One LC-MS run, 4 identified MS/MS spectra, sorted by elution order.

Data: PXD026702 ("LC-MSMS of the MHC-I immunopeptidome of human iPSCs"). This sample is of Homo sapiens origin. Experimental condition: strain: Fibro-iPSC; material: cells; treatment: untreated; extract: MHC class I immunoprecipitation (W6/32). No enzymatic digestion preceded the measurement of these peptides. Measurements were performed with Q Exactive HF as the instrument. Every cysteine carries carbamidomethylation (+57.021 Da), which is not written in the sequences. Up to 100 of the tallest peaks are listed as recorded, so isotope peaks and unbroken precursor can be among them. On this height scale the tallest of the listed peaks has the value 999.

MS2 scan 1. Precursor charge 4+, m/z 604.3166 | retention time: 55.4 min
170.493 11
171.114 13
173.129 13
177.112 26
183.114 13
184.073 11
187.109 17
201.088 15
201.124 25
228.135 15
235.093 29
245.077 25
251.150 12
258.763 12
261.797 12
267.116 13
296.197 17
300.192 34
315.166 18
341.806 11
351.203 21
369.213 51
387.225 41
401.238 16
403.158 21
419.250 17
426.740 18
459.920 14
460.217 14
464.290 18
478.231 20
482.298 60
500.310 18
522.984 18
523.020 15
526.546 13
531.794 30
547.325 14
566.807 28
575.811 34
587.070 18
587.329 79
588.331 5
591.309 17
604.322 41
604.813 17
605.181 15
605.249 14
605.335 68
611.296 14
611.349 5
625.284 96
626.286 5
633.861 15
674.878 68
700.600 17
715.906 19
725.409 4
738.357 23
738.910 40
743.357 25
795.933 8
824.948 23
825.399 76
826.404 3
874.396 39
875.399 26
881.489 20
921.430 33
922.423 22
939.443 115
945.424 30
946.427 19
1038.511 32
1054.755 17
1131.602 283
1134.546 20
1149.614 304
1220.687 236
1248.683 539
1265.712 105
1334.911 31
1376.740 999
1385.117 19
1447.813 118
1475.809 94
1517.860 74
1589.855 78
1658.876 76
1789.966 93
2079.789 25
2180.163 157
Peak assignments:
235.093: y2+
625.284: y5+
825.399: y7+
939.443: y8+
1038.511: y9+
531.794: b10++
1149.614: b11+
1248.683: b12+
1376.740: b13+
1475.809: b14+
1589.855: b15+
1789.966: b17+
2180.163: b20+
921.430: y8-H2O+
1131.602: b11-H2O+
1658.876: b16-H2O+
1220.687: a12+
1447.813: a14+
173.129: int(SI-CO)
183.114: int(SI-H2O)
187.109: int(SV)
201.124: int(SI)
228.135: int(VQ)
300.192: int(ISV)
315.166: int(SVQ)
387.225: int(SISV)
478.231: int(KFDS)
626.286: y5+ M+1
826.404: y7+ M+1
Proposed peptide: KRGSYRGGSISVQVNSIKFDSE (strong)
Share of listed intensity explained: 70% | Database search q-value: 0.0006

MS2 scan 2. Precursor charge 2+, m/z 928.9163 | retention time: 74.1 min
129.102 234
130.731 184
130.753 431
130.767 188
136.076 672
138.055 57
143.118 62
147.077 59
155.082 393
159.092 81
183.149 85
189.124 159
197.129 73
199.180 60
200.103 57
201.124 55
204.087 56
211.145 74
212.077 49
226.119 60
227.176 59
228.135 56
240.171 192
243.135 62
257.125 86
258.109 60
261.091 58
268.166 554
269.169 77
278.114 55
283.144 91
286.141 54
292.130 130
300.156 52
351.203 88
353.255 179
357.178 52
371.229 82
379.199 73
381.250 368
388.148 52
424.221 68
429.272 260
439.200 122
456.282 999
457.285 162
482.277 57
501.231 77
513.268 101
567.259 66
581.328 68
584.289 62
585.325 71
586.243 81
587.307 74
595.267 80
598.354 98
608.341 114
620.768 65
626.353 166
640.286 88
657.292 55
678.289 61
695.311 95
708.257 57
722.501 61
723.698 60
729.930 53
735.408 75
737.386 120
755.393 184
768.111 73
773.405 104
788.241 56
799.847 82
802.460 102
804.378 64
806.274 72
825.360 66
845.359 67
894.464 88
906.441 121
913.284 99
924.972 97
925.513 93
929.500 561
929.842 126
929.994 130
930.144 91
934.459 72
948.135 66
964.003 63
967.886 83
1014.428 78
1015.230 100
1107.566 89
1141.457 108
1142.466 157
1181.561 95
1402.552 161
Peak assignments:
189.124: y2+
456.282: y5+
585.325: y6+
439.200: b3+
567.259: b4+
695.311: b5+
1141.457: b9+
678.289: b5-NH3+
283.144: a2+
268.166: int(PGL)
381.250: int(PGLL)
136.076: Y immonium
269.169: int(PGL) M+1
457.285: y5+ M+1
Proposed peptide: FYQQQEGMEMEPGLLG (very strong)
Share of listed intensity explained: 29% | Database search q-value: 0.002

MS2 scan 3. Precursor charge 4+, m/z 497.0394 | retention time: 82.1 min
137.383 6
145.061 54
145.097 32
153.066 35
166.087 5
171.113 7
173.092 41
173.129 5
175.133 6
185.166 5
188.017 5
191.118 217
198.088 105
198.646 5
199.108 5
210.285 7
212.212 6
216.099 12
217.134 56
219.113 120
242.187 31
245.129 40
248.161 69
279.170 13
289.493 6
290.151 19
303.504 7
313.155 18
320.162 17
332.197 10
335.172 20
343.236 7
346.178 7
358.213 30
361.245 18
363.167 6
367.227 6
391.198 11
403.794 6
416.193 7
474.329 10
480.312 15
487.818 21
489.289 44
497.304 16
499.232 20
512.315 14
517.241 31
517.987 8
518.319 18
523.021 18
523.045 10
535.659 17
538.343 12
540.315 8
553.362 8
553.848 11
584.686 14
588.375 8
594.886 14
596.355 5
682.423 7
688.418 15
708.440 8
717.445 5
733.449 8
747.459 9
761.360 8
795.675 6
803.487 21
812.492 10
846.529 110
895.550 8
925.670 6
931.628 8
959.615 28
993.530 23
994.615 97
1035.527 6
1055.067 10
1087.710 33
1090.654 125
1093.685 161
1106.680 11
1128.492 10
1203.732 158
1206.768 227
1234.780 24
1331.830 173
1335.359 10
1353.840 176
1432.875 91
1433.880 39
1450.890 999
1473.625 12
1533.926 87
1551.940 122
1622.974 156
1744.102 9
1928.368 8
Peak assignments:
248.161: y2+
361.245: y3+
474.329: y4+
895.550: y7+
994.615: y8+
1093.685: y9+
1206.768: y10+
1353.840: y11+
1450.890: y12+
1551.940: y13+
517.987: y13+++
1622.974: y14+
145.061: b2+
216.099: b3+
363.167: b4+
343.236: y3-H2O+
538.343: y9-H2O++
594.886: y10-H2O++
1432.875: y12-H2O+
1533.926: y13-H2O+
803.487: y14-NH3++
198.088: b3-H2O+
416.193: b5-H2O+
517.241: b6-H2O+
761.360: b8-H2O+
335.172: a4+
145.097: int(AT-CO)
171.113: int(TP-CO)
173.092: int(AT)
191.118: int(AF-CO)
199.108: int(TP)
217.134: int(PF-CO)
219.113: int(AF)
242.187: int(LK)
245.129: int(PF)
290.151: int(AFA)
320.162: int(FAT)
346.178: int(TPF)
358.213: int(PFL)
391.198: int(AFAT)
1433.880: y12-H2O+ M+1
Proposed peptide: GSAFATPFLVVRHQLLKT (very strong)
Share of listed intensity explained: 72% | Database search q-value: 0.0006

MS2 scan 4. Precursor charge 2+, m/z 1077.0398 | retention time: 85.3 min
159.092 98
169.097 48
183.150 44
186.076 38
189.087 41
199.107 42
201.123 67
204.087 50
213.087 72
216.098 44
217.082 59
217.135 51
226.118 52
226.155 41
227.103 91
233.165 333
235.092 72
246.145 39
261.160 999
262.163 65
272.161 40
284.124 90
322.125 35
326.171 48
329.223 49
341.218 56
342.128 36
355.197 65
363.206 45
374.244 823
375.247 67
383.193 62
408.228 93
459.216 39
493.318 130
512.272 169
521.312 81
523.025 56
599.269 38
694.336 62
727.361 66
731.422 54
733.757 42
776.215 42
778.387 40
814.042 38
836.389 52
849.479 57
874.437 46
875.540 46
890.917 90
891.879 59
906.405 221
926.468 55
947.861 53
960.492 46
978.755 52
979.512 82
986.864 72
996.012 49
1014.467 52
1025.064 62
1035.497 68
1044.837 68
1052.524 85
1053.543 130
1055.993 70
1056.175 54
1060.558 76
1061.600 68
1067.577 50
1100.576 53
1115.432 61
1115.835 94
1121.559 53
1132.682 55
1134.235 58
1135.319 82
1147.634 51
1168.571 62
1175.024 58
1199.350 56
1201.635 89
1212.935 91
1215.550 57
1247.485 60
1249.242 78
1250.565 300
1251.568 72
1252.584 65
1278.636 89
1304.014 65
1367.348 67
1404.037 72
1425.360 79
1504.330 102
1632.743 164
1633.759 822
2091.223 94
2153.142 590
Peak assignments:
235.092: y2+
322.125: y3+
906.405: y9+
1250.565: y12+
261.160: b2+
374.244: b3+
521.312: b4+
217.082: y2-H2O+
233.165: a2+
493.318: a4+
284.124: int(PDA)
326.171: int(PLD)
355.197: int(EKP)
383.193: int(PDAV)
408.228: int(FLF)
599.269: int(PDAVSE)
262.163: b2+ M+1
375.247: b3+ M+1
1251.568: y12+ M+1
Proposed peptide: LFLFPDAVSEKPLDGTTSTD (strong)
Share of listed intensity explained: 36% | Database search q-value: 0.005